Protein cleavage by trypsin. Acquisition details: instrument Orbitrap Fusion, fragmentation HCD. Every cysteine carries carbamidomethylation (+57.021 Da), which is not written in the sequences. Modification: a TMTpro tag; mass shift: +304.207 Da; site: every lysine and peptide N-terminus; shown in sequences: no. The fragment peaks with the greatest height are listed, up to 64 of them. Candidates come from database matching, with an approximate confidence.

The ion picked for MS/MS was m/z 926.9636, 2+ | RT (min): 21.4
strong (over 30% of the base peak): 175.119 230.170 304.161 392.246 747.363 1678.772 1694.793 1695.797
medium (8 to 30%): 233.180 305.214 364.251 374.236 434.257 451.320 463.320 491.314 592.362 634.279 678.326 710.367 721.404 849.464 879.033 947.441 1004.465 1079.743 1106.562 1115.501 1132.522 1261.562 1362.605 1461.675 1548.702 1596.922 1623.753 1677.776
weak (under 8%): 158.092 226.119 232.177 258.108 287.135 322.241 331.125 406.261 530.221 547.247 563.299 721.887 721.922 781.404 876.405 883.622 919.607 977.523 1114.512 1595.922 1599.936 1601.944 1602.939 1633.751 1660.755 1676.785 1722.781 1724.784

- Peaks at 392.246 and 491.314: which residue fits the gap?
  The separation is 99.068, consistent with valine (V) at residue mass 99.068.

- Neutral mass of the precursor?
  In daltons, 1851.913, from (m/z − 1.00728) × 2.

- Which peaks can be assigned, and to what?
  y1: 175.12
y2: 304.16
y4: 547.25
y5: 634.28
y6: 747.36
y7: 876.41
y8: 947.44
y9: 1004.47
y10: 1132.52
y11: 1261.56
y12: 1362.61
y13: 1461.68
b1: 392.25
b2: 491.31
b3: 592.36
b4: 721.40
b5: 849.46
b7: 977.52
b8: 1106.56
y1-NH3: 158.09
y2-NH3: 287.14
y4-NH3: 530.22
y10-H2O: 1114.51
y10-NH3: 1115.50
a1: 364.25
a2: 463.32
EQ internal: 258.11
SNE internal: 331.13
intact tag: 305.21

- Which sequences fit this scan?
  SVTEQGAELSNEER
Conf.: confident

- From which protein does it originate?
  14-3-3 protein zeta/delta (Ywhaz, P63102), residues 28 to 41.

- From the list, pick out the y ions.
  y1, y2, y4, y5, y6, y7, y8, y9, y10, y11, y12 and y13.

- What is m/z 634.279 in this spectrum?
  The identity of the m/z 634.279 peak is y5: the last 5 residues (SNEER), charge 1+.